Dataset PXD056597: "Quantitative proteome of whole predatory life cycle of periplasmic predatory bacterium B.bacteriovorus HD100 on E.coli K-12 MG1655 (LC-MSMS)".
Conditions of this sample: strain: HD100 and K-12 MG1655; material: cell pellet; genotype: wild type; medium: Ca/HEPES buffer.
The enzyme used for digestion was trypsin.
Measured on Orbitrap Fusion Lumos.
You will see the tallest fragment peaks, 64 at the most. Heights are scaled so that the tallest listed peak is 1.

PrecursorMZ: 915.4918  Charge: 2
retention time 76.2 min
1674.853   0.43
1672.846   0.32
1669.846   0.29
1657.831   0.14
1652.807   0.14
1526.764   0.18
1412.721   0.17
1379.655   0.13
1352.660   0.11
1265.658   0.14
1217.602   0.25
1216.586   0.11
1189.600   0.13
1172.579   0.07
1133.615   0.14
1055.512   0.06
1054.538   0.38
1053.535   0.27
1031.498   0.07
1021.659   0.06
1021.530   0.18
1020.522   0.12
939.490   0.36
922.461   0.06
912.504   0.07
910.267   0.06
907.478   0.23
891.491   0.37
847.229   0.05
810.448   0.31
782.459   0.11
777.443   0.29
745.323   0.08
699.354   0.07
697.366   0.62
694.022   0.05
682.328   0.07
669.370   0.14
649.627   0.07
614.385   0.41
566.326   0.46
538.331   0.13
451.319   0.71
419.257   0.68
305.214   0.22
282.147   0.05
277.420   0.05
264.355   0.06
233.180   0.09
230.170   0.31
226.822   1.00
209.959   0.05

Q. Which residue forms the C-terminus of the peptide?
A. Lysine (K).

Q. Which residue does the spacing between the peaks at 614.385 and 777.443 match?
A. The step is 163.058; tyrosine (Y) has residue mass 163.063 and matches it.

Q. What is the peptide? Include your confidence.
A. [TMTpro]-NFMLENYYK[TMTpro]
Certainty: 99%

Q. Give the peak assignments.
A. 305.214 -> tag ion, 419.257 -> b1+, 451.319 -> y1+, 538.331 -> a2+, 566.326 -> b2+, 614.385 -> y2+, 669.370 -> a3+, 697.366 -> b3+, 777.443 -> y3+, 782.459 -> a4+, 810.448 -> b4+, 891.491 -> y4+, 922.461 -> b5-NH3+, 939.490 -> b5+, 1020.522 -> y5+, 1053.535 -> b6+, 1133.615 -> y6+, 1216.586 -> b7+, 1379.655 -> b8+